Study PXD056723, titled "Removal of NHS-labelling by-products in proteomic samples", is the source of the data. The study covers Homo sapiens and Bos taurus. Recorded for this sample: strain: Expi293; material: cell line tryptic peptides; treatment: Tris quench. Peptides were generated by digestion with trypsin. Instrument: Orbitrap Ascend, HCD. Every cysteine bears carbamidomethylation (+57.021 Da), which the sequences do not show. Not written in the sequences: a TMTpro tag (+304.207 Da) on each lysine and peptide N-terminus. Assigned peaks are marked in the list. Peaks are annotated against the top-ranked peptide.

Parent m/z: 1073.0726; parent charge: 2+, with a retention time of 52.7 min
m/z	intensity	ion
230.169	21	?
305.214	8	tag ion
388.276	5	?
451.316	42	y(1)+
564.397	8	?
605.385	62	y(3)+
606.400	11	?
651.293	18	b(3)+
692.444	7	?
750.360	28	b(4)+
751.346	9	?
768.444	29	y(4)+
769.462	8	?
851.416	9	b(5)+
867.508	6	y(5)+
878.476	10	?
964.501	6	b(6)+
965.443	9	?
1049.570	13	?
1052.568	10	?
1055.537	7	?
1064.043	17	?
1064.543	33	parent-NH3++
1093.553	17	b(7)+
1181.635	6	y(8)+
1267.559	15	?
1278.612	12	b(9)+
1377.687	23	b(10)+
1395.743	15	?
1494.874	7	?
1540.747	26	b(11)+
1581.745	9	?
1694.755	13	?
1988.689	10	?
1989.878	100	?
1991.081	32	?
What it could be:
1. CADVTLEGQVYPGK [firm]
Mods: only the fixed ones
Chemical formula: C82[13C]14H155N19[15N]4O29S
Monoisotopic mass: 2144.1433 Da
Mass error: -5.9 ppm
Cleavages seen: 9 of 13
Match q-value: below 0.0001
Neutral mass: 2144.131 Da
Residues whose order the peaks leave open: C1-D3, G8-Q9, P12-G13